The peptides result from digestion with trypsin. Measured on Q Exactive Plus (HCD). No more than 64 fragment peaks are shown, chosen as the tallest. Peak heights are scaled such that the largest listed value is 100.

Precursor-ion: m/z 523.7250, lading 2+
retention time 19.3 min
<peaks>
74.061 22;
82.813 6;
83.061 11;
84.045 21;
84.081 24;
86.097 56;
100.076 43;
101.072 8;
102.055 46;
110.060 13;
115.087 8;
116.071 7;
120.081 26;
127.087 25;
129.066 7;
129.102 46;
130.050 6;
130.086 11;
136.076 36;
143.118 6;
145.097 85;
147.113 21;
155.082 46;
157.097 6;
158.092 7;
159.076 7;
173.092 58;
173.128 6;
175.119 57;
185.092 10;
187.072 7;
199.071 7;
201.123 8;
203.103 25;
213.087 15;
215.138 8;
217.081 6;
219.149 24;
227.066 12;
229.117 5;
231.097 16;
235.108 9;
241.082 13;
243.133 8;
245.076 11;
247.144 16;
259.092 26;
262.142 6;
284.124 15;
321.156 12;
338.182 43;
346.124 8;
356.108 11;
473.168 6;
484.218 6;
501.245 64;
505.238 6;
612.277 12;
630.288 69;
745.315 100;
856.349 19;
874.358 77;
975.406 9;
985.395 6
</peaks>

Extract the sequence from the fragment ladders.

The precursor appears at m/z 523.7250 with charge 2+; its neutral mass is 1045.435 Da.

Stepping through the y ions from the C-terminus, beginning from water plus a proton (19.018):
y1 175.119: +156.101 = R
y2 338.182: +163.063 = Y
y3 501.245: +163.063 = Y
y4 630.288: +129.043 = E
y5 745.315: +115.027 = D
y6 874.358: +129.043 = E
y7 975.406: +101.048 = T
The last y ion falls 71.04 short of MH+, which corresponds to A

ATEDEYYR matches; calculated mass 1045.435 Da.

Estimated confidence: 99%
Interpreted peaks: 745.315 is y5, 145.097 is a2, 874.358 is y6, 630.288 is y4, 501.245 is y3, 173.092 is b2, 175.119 is y1, 102.055 is Imm-E, 155.082 is b2-H2O, 338.182 is y2, 136.076 is Imm-Y, 203.103 is TE-CO internal, 74.061 is Imm-T, 84.045 is Imm-E-H2O, 856.349 is y6-H2O, 231.097 is TE internal, 213.087 is TE-H2O internal, 284.124 is b3-H2O, 227.066 is ED-H2O internal, 321.156 is y2-NH3, 612.277 is y4-H2O, 245.076 is ED internal, 975.406 is y7, 346.124 is TED internal, 158.092 is y1-NH3, 484.218 is y3-NH3, 217.081 is ED-CO internal